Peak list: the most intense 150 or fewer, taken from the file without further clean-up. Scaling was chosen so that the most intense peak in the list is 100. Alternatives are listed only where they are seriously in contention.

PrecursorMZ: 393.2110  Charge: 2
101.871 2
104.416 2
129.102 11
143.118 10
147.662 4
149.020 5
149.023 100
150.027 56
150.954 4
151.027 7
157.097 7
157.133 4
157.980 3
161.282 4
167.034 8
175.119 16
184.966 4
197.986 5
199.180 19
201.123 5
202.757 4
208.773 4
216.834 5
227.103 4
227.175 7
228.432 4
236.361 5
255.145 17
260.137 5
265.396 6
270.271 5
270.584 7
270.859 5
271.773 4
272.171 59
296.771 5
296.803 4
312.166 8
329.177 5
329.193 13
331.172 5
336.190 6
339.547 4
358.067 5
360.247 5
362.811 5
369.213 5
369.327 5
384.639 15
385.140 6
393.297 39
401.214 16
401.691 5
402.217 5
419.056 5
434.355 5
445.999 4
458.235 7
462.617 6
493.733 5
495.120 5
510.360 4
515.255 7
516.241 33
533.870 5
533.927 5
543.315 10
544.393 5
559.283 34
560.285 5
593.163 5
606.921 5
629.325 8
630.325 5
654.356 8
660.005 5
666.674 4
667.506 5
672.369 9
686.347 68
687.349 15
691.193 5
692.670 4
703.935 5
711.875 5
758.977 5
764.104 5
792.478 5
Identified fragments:
- 175.119: y1 +R
- 272.171: y2 +P
- 401.214: y3 +E
- 516.241: y4 +D
- 629.325: y5 +L
- 686.347: y6 +G
- 157.097: b2 +VG
- 255.145: y2-NH3
- 129.102: a2
- 402.217: y3 M+1
- 630.325: y5 M+1
- 687.349: y6 M+1
ID: VGLDEPR (confident)
PTMs: none; Molecular formula: C33H56N10O12; Bond coverage: 6 of 6; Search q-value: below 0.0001; From protein: Elongation factor Tu, chloroplastic (CHLRE_07g335200v5, A8JCK3); Species: Chlamydomonas reinhardtii; Order not fixed by the main ion series: none
Likely co-fragmented peptide: LLTEGPR, charge 2, m/z 393.23; its peaks: b2 227.175, y3 329.193, y4 458.235, y5 559.283, y6 672.369

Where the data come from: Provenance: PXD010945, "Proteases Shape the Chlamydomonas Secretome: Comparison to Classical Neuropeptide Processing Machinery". Sample organism: Chlamydomonas reinhardtii. Sample conditions: material: soluble secretome of mating gametes; extract: SDS-PAGE gel slice, tryptic digest. Digest: trypsin. Mass spectrometer used: Orbitrap Fusion.